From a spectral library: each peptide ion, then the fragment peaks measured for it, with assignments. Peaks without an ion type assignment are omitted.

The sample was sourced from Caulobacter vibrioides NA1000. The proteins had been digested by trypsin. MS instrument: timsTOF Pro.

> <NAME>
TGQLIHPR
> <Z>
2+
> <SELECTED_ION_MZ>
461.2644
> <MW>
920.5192
# Ion m/z|Relative intensity|Annotation
251.147|5|internal-IH
255.148|6|y2-NH3
272.170|40|y2
287.132|20|b3
392.204|5|y3-NH3
400.218|12|b4
402.229|9|y7-NH3^2
409.229|47|y3
410.740|6|y7^2
452.750|10|precursor-NH3^2
522.312|100|y4
635.399|83|y5
763.459|7|y6
803.453|12|y7-NH3
820.486|20|y7
Reliability: 99%